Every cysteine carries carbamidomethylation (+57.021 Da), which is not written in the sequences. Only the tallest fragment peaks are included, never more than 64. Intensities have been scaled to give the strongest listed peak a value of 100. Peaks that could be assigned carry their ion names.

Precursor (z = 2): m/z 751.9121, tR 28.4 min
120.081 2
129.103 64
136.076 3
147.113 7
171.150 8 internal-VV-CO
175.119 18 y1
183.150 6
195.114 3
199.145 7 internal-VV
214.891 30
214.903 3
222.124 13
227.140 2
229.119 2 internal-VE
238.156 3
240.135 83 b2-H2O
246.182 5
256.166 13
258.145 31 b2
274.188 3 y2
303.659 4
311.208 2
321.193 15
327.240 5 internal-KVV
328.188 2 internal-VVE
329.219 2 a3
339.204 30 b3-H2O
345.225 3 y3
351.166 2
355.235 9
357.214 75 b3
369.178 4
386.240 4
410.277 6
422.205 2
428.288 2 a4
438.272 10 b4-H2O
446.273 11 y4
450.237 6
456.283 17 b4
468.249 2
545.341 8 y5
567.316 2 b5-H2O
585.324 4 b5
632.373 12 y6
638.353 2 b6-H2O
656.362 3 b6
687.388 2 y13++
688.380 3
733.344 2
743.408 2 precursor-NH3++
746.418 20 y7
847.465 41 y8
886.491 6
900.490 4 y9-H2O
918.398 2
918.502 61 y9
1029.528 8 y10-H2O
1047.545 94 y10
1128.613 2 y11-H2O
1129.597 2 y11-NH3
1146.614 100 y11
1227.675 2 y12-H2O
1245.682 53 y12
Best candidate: EKVVEATNSVTAVR, 0.99
Molecular formula: C63H111N19O23
Intensity explained: 77%
Observed mass: 1501.810 Da

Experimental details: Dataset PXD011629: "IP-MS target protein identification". Sample details: material: SDS-PAGE gel band of immunoprecipitate; treatment: immunoprecipitation with monoclonal antibody; extract: antibody pull-down, in-gel digest. Proteolytic enzyme: trypsin. Fragmentation: HCD.